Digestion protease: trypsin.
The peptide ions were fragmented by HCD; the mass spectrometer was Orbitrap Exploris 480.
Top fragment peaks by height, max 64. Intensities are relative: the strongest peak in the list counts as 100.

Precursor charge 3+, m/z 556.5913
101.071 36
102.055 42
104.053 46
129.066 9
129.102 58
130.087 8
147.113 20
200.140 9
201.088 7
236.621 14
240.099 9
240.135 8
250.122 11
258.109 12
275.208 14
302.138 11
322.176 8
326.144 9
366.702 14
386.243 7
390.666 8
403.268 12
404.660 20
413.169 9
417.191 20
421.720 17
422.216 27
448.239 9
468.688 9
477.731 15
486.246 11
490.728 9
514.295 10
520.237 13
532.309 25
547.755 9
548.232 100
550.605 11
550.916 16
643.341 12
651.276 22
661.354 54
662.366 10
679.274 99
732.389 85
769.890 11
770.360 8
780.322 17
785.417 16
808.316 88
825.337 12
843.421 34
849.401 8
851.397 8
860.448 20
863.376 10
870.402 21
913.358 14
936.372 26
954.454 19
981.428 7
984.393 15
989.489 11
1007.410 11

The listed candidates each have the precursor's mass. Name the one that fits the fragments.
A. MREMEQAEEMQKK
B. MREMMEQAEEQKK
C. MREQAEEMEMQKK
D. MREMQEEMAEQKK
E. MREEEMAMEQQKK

B (MREMMEQAEEQKK). The counts of b and y ions that match are 5 for A, 17 for B, 4 for C, 6 for D and 4 for E.

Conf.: secure, 99%
Identified fragments:
mz,ion
147.113,y1
275.208,y2
403.268,y3
532.309,y4
661.354,y5
732.389,y6
366.702,y6(2+)
860.448,y7
989.489,y8
417.191,b3
548.232,b4
679.274,b5
808.316,b6
404.660,b6(2+)
936.372,b7
468.688,b7(2+)
1007.410,b8
129.102,y1-18
130.087,y1-17
386.243,y3-17
514.295,y4-18
643.341,y5-18
322.176,y5-18(2+)
843.421,y7-17
421.720,y7-18(2+)
422.216,y7-17(2+)
486.246,y8-18(2+)
520.237,a4
651.276,a5
780.322,a6
550.916,precursor-17(3+)
201.088,int. AE
240.099,int. EQ-18
258.109,int. EQ
101.071,Q immonium
102.055,E immonium
104.053,M immonium